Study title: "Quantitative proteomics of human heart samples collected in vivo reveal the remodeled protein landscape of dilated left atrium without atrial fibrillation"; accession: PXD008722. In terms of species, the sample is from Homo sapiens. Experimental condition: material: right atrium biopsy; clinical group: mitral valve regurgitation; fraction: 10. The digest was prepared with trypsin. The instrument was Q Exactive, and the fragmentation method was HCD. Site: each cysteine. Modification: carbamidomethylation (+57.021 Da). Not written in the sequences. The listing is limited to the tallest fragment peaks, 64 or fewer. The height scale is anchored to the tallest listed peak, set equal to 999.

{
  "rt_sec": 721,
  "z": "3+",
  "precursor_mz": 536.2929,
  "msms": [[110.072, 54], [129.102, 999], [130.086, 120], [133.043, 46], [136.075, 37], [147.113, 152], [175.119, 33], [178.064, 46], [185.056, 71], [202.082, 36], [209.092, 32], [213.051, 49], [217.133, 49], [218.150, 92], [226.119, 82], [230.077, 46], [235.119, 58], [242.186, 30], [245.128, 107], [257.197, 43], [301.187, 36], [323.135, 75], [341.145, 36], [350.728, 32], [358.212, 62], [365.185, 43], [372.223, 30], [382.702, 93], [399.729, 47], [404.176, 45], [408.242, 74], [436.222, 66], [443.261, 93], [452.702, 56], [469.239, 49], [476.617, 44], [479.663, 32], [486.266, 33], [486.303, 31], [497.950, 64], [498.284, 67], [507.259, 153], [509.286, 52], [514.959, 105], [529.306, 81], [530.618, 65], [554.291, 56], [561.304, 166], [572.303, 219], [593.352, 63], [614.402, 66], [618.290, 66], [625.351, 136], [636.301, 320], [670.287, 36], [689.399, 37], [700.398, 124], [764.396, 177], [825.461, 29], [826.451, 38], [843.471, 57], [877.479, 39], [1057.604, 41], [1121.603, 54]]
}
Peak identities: y1-H2O 129.10, y6 636.30, y6-CH4SO 572.30, y7 764.40, y10 2+ 561.30, y5 507.26, y1 147.11, y11 2+ 625.35, y7-CH4SO 700.40, y1-NH3 130.09, p-CH4SO 3+ 514.96, y5-CH4SO 443.26, y7 2+ 382.70, y2 218.15, y10-CH4SO 2+ 529.31, y13 3+ isotope 498.28, y4 436.22, y6-H2O 618.29, p-NH3 3+ 530.62, y13 3+ 497.95, y11-CH4SO 2+ 593.35, internal-PFI 358.21, b7 843.47, y10 1121.60, b2-NH3 213.05, b4-NH3 469.24, b2 230.08, y3 365.19, y10-CH4SO 1057.60, y8 877.48, b7-NH3 826.45, y12 2+ 689.40, b3-NH3 341.15, a2 202.08, y3-CH4SO 301.19, b4 486.27, internal-KPFI 486.30, y4-CH4SO 372.22, b7-H2O 825.46
Assignment: DNKKPFIKEAAM[Oxidation]AK
Assignment confidence: confident, 99%
Mods: oxidation on M12; Chemical formula: C71H119N19O21S; Monoisotopic mass: 1605.8549 Da; Intensity explained: 76%; Bond coverage: 12 of 13; Protein: Short-chain specific acyl-CoA dehydrogenase, mitochondrial (ACADS, P16219)